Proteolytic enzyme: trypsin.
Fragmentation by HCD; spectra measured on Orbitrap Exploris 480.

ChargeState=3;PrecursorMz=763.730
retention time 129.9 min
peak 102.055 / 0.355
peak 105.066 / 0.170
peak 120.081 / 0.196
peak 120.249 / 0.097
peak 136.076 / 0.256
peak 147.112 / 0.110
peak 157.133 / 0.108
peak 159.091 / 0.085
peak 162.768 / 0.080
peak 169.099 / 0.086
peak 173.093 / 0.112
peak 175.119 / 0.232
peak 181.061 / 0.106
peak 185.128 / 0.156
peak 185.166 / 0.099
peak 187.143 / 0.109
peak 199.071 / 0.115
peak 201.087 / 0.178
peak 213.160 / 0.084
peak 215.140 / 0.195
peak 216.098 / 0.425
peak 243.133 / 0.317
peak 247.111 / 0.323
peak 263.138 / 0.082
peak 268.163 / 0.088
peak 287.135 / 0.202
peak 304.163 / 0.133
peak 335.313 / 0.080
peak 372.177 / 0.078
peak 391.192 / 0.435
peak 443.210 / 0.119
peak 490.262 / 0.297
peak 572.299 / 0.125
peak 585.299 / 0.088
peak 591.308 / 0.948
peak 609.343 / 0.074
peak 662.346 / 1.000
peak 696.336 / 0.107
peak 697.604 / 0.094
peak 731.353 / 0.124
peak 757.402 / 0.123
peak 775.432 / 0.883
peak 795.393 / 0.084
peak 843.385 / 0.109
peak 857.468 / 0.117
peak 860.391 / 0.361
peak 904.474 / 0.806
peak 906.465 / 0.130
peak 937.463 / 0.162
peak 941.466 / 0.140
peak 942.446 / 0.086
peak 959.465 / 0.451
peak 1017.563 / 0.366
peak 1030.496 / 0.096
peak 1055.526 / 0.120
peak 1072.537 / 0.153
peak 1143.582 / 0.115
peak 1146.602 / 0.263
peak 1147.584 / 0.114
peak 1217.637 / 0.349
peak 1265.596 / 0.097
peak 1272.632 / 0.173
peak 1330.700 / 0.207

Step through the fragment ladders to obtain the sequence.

The precursor's neutral mass is 2288.168 Da, given m/z 763.730 and charge 3+.

Starting from water plus a proton (19.018), the y series reads from the C-terminus:
y1 175.119: +156.101 = R
y2 304.163: +129.044 = E
y3 391.192: +87.029 = S
y4 490.262: +99.070 = V
y5 591.308: +101.046 = T
y6 662.346: +71.038 = A
y7 775.432: +113.086 = L/I
y8 904.474: +129.042 = E
y9 1017.563: +113.089 = L/I
y10 1146.602: +129.039 = E
y11 1217.637: +71.035 = A
What remains between the final y ion and the whole peptide (MH+)? 1071.54 = an unassigned stretch

Reading the b ions from the N-terminus, with a proton (1.007) as the start:
b2 216.098: +215.091 = maybe N + T, or Q + S; order not shown
b3 287.135: +71.037 = A
b? 731.353: +444.218 = an unassigned stretch
b? 860.391: +129.038 = E
b? 959.465: +99.074 = V
b? 1072.537: +113.072 = L/I
b? 1143.582: +71.045 = A
b? 1272.632: +129.050 = E

These steps get as far as <gap 215.091>A<gap 444.218>EVLAELELATVSER, leaving the gaps open. Read L as L or I.

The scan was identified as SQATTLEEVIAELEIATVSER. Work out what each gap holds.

SQ weighs 215.091, for the gap of 215.091.
TTLE weighs 444.222, for the gap of 444.218.
Whole peptide: calculated 2288.175 Da, measured 2288.168.

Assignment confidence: 99%
Ion assignments: 662.346 y_6, 591.308 y_5, 775.432 y_7, 904.474 y_8, 959.465 b_9, 391.192 y_3, 216.098 b_2, 1017.563 y_9, 860.391 b_8, 102.055 Imm-E, 1217.637 y_11, 243.133 internal LE, 490.262 y_4, 1146.602 y_10, 175.119 y_1, 1330.700 y_12, 287.135 b_3, 215.140 internal TL, 201.087 internal AE, 1272.632 b_12, 185.128 internal IA, 1072.537 b_10, 941.466 b_9-18, 304.163 y_2, 731.353 b_7, 1055.526 b_10-17, 443.210 internal AELE, 1143.582 b_11, 199.071 b_2-17, 173.093 internal AT, 187.143 internal TL-28, 157.133 internal IA-28, 185.166 internal VI-28, 942.446 b_9-17, 213.160 internal VI, 372.177 internal LEE